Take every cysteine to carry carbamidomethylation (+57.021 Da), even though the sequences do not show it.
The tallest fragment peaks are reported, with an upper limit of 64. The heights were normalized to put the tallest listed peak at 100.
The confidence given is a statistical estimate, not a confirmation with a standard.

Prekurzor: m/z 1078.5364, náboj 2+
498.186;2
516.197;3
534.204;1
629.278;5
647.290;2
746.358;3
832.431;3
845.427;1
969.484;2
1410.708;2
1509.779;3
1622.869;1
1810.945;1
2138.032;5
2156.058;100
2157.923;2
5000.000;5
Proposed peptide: (ac)-SSESTIVVNDIHSQLNNTR 90%
Mods: acetylation on the N-terminus | Molecular formula: C88H146N28O35 | Monoisotopic mass: 2155.0505 Da | Intensity explained: 91% | Order taken from the database: S1-E3, S4-T5, N9-I11, S13-R19
What each peak is:
2156.058 precursor+
629.278 b6-H2O+
832.431 y7+
1509.779 y13+
746.358 b7+
516.197 b5-H2O+
969.484 y8+
647.290 b6+
1410.708 y12+
534.204 b5+
1810.945 y16+
845.427 b8+
1622.869 y14+

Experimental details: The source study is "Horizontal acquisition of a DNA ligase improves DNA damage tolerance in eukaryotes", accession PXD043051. In terms of species, the sample is from Adineta vaga. Experimental condition: material: whole animal soluble protein extract. The proteins had been digested by trypsin. Instrument of acquisition: timsTOF Pro.